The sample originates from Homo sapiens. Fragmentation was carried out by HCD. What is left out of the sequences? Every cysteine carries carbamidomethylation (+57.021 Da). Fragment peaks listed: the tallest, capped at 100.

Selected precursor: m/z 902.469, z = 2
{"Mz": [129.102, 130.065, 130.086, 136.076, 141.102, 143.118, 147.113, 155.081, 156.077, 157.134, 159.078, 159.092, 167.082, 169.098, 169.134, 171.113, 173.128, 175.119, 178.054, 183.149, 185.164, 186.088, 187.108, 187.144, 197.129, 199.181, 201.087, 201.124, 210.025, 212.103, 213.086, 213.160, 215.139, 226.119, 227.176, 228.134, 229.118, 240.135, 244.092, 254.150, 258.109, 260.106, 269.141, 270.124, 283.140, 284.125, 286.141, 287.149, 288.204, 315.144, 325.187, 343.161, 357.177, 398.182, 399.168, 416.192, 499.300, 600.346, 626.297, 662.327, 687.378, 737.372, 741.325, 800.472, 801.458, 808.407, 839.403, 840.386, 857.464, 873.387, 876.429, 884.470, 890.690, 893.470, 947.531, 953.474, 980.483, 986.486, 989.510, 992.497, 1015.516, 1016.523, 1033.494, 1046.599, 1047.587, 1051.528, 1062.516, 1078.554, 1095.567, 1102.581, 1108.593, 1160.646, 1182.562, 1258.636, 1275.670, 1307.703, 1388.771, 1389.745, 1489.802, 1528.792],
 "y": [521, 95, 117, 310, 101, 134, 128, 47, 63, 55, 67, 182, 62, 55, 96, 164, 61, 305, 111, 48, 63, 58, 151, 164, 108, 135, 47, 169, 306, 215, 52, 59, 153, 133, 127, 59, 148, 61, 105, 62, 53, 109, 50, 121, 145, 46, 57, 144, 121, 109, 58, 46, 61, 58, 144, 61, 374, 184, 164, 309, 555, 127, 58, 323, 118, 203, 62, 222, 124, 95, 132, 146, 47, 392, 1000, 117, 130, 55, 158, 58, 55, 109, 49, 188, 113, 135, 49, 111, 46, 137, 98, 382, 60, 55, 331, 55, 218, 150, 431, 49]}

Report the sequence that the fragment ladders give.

The 2+ precursor at m/z 902.469 corresponds to a neutral mass of 1802.923 Da.

y series from the C-terminal end, starting value H2O + H+ (19.018):
y1 175.119: +156.101 = R
y2 288.204: +113.085 = L/I
y4 499.300: +211.096 = a mass that would fit N + P
y5 600.346: +101.046 = T
y6 687.378: +87.032 = S
y7 800.472: +113.094 = L/I
y8 947.531: +147.059 = F
y9 1046.599: +99.068 = V
y10 1160.646: +114.047 = N
y11 1275.670: +115.024 = D
y12 1388.771: +113.101 = L/I
y13 1489.802: +101.031 = T
From: last y ion; to: whole peptide (MH+); difference: 314.13 = a mass that would fit Q + W

Start at 1.007 (a proton) and follow the b series from the N-terminus:
b2 315.144: +314.137 = a mass that would fit Q + W
b3 416.192: +101.048 = T

These steps get as far as <314.137>TLDNVFLST<211.096>LR, leaving the gaps open. Mass does not tell L from I, so L stands for either.

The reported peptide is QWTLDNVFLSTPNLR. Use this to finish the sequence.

314.137 = QW (calculated 314.138)
211.096 = PN (calculated 211.096)
Peptide mass: 1802.932 Da (calculated).

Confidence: 99%
Peak identities:
- y8+, 947.531
- y6+, 687.378
- y13+, 1489.802
- p-H2O++, 893.470
- y10+, 1160.646
- y4+, 499.300
- y11+, 1275.670
- y7+, 800.472
- y1+, 175.119
- b7-NH3+, 840.386
- y12+, 1388.771
- PN internal, 212.103
- y9+, 1046.599
- y5+, 600.346
- immonium W, 159.092
- LS internal, 201.124
- TL-CO internal, 187.144
- b5-H2O+, 626.297
- TL internal, 215.139
- LD internal, 229.118
- a2+, 287.149
- b3-NH3+, 399.168
- y2+, 288.204
- b2+, 315.144
- TL-H2O internal, 197.129
- b7-H2O+, 839.403
- LS-CO internal, 173.128
- b3+, 416.192
- NL internal, 228.134
- b6-NH3+, 741.325
- b3-H2O+, 398.182
- PNL internal, 325.187
- STP internal, 286.141
- y11-NH3+, 1258.636
- b8-H2O+, 986.486
- LDN internal, 343.161